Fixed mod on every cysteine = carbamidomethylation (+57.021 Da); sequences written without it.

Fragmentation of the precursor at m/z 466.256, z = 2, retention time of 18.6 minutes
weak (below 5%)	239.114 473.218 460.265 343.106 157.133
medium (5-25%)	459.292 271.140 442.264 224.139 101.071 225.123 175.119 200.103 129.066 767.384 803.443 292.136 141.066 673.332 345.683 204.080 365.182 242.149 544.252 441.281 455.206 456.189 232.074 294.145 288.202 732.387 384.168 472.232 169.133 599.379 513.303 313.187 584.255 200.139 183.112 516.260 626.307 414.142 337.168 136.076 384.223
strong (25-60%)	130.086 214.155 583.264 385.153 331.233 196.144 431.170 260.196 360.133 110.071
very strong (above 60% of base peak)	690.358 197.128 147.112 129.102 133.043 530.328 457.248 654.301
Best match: QLCAQALK [99%]
Molecular formula: C39H70N12O12S; Share of listed intensity explained: 77%; Cleavages seen: 7 of 7; From protein: Mitochondrial enolase superfamily member 1 (ENOSF1, Q7L5Y1); Position in protein: 206-213; Taxon: Homo sapiens; Precursor neutral mass: 930.497 Da
Fragment annotation:
147.112 y1
260.196 y2
331.233 y3
459.292 y4
530.328 y5
690.358 y6
345.683 y6²⁺
803.443 y7
242.149 b2
473.218 b4
129.102 y1-H2O
130.086 y1-NH3
441.281 y4-H2O
442.264 y4-NH3
513.303 y5-NH3
673.332 y6-NH3
337.168 y6-NH3²⁺
224.139 b2-H2O
225.123 b2-NH3
384.168 b3-H2O
385.153 b3-NH3
455.206 b4-H2O
456.189 b4-NH3
583.264 b5-H2O
654.301 b6-H2O
767.384 b7-H2O
101.071 a1
214.155 a2
457.248 prec-H2O²⁺
200.103 internal AQ
204.080 internal CA-CO
232.074 internal CA
271.140 internal AQA
313.187 internal QAL
360.133 internal CAQ
384.223 internal AQAL
431.170 internal CAQA
133.043 Imm-C(cam)

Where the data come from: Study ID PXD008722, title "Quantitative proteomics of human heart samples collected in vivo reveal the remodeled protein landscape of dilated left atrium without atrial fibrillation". This sample is of Homo sapiens origin. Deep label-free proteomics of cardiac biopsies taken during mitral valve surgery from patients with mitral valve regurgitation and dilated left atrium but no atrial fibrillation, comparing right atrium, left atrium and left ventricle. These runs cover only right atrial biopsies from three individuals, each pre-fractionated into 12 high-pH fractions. Recorded for this sample: material: right atrium biopsy; clinical group: mitral valve regurgitation; fraction: 3. Proteolysis: trypsin. The instrument was Q Exactive, and the fragmentation method was HCD.